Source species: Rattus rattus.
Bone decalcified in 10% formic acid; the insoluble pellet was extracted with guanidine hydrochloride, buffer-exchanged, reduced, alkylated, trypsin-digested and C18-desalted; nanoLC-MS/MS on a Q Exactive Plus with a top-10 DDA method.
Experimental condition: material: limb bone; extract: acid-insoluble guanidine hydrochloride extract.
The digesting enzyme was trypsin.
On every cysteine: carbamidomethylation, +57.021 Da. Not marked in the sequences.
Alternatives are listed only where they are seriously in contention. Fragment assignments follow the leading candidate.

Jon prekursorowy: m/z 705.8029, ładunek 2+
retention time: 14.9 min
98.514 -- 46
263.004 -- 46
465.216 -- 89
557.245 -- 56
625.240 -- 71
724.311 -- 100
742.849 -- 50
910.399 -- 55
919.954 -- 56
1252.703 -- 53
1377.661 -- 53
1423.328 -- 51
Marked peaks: 465.216 is y4, 625.240 is y5, 724.311 is y6, 910.399 is y8
Ranking:
1. EEQNSVVCSCAK (prob. 0.90)
PTMs: only the fixed ones
Monoisotopic mass: 1409.5915 Da
Share of listed intensity explained: 43%
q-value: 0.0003
Source protein: Coagulation factor X (F10, Q63207)
Residues: 142-153
Observed mass: 1409.591 Da